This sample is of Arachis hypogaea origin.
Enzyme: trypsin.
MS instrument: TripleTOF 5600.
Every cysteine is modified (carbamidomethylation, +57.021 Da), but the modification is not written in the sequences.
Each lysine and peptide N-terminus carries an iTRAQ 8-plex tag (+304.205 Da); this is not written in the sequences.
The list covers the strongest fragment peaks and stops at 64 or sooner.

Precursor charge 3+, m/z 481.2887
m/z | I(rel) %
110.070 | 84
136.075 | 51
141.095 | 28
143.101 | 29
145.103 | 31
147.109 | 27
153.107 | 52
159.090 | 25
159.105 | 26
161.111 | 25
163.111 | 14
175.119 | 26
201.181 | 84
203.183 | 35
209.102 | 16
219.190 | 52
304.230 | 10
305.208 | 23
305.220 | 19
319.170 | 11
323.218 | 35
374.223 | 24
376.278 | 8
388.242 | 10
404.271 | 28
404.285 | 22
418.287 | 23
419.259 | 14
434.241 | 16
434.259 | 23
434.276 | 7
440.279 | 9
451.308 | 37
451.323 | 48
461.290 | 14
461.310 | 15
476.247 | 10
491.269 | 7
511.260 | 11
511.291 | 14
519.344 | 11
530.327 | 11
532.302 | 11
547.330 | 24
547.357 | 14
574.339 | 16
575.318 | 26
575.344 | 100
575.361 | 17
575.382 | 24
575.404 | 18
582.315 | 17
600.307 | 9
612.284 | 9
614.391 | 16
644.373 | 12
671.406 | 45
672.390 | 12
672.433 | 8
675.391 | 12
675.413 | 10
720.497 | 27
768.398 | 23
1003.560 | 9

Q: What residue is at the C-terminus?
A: That is lysine (K).

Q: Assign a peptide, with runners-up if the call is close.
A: VGNPVGYK
Estimated confidence: 0.99

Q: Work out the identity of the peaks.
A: {"y1": 451.323, "y2": 614.391, "y3": 671.406, "y5^2": 434.259, "b1": 404.285, "b2": 461.310, "b3": 575.344, "b4": 672.390, "y7-17^2": 511.291, "a3": 547.357, "imm Y": 136.075}

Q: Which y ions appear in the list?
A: y1, y2, y3 and y5.

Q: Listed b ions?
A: b1, b2, b3 and b4.